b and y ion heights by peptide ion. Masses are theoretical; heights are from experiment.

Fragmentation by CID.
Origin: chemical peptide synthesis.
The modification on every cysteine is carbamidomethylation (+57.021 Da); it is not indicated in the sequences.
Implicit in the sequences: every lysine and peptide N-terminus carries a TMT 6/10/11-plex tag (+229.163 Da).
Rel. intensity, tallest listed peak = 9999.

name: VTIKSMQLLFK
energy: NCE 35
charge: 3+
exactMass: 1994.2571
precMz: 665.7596
mzs: [329.239,376.276,430.286,439.289,450.818,494.334,523.344,543.370,559.854,623.883,636.428,680.425,726.954,736.967,749.512,783.496,810.502,834.020,877.571,987.660,1008.611,1095.643,1246.759,1472.927]
intensities: [1087,2391,652,109,1957,1957,4455,761,3586,9999,4455,6196,870,6957,2391,870,2934,5761,1739,326,435,1087,109,217]
ion: ["b1","y1","b2","y5^2","b4^2","b5^2","y2","b3","b6^2","b7^2","y3","b8^2","y8^2","b9^2","y4","y9^2","b10^2","y10^2","y5","b5","y6","y7","b7","b9"]

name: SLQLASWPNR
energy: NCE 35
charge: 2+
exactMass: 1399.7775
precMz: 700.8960
mzs: [289.162,317.202,386.215,430.286,558.345,572.294,659.326,671.429,730.363,742.466,829.498,843.447,971.506,1015.577,1084.590,1226.673]
intensities: [1600,4299,5000,4099,9901,3798,5497,7997,7699,8900,9999,6899,6098,4599,5000,2800]
ion: ["y2","b1","y3","b2","b3","y4","y5","b4","y6","b5","b6","y7","y8","b7","y9","b9"]

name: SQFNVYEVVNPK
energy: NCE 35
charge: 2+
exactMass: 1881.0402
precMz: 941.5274
mzs: [317.202,376.276,445.261,473.328,587.371,588.845,592.329,686.440,706.372,785.508,805.441,914.551,968.504,1077.614,1097.547,1176.683,1196.615,1290.725,1295.683,1409.726,1437.794,1506.779,1565.853]
intensities: [400,2400,1000,9999,3401,700,1000,2500,3401,2199,4699,1500,2400,3798,5000,900,4899,1100,5698,6899,700,100,300]
ion: ["b1","y1","b2","y2","y3","y8^2","b3","y4","b4","y5","b5","y6","b6","y7","b7","y8","b8","y9","b9","b10","y10","b11","y11"]

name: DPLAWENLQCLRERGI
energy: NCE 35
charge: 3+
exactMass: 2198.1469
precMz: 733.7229
mzs: [345.197,442.250,474.267,516.274,555.334,572.816,626.371,630.368,694.359,787.399,812.450,822.917,863.451,927.986,941.493,1055.536,1144.625]
intensities: [1700,100,300,100,500,300,1600,1999,300,300,800,300,400,9999,1000,400,400]
ion: ["b1","b2","y4","y8^2","b3","y9^2","b4","y5","y11^2","y12^2","b5","y13^2","b12^2","y15^2","b6","b7","y9"]

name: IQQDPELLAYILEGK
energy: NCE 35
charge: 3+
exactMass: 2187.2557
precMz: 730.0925
mzs: [343.254,376.276,433.297,562.340,599.371,675.424,714.398,788.508,940.494,951.571,1053.578,1166.662,1237.699,1400.762,1513.846]
intensities: [100,2400,9999,4399,100,2199,300,500,100,200,200,300,500,400,100]
ion: ["b1","y1","y2","y3","b3","y4","b4","y5","b6","y6","b7","b8","b9","b10","b11"]